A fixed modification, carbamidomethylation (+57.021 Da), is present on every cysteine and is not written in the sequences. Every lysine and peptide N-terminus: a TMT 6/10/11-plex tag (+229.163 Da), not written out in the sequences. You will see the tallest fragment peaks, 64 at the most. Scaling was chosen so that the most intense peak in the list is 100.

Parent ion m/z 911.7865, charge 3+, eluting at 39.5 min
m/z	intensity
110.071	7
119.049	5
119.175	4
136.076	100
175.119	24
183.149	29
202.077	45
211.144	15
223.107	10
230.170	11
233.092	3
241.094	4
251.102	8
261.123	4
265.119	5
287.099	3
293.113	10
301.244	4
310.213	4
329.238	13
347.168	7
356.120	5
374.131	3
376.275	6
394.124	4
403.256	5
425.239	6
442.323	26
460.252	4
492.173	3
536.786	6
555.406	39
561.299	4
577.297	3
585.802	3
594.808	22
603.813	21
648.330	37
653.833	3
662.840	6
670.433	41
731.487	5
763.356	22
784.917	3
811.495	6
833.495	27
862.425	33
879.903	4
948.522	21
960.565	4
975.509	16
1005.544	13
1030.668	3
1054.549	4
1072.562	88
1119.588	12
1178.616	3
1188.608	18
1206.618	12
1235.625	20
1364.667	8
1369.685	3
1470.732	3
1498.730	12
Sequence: VILN(+0.98)YDGNSYEYPIVDSTIGDR (0.99)
Modified residues: deamidation on N4
Calculated mass: 2732.3384 Da
Explained intensity: 81%
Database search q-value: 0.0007
Observed mass: 2732.338 Da
What each peak is: imm. Y = 136.076 | y1 = 175.119 | int PI-CO = 183.149 | int PI = 211.144 | int SY-CO = 223.107 | whole tag = 230.170 | int SY-H2O = 233.092 | int SY = 251.102 | int YP = 261.123 | int YE-CO = 265.119 | int DGN = 287.099 | int YE = 293.113 | a1 = 301.244 | int PIV = 310.213 | b1 = 329.238 | y3 = 347.168 | int DGNS = 374.131 | int N(+0.98)YD = 394.124 | int PIVD = 425.239 | b2 = 442.323 | y4 = 460.252 | y10++ = 536.786 | b3 = 555.406 | y5 = 561.299 | y6 = 648.330 | b4 = 670.433 | y7 = 763.356 | b5 = 833.495 | y8 = 862.425 | b6 = 948.522 | y9 = 975.509 | b7 = 1005.544 | y10-H2O = 1054.549 | y10 = 1072.562 | b8 = 1119.588 | b9-H2O = 1188.608 | b9 = 1206.618 | y11 = 1235.625 | y12 = 1364.667 | b10 = 1369.685 | a11 = 1470.732 | b11 = 1498.730

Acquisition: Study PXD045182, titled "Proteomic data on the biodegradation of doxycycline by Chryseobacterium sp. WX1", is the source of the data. The analysed material came from Chryseobacterium sp. P567. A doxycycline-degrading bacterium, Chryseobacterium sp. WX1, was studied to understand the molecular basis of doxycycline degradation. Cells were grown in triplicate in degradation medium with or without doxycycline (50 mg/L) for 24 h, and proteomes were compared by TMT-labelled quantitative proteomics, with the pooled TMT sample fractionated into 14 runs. Sample details: strain: WX1; material: cells; time: 24 h; medium: doxycycline degradation medium. Digest: trypsin. Note that the data were acquired on Orbitrap Exploris 480 with HCD fragmentation.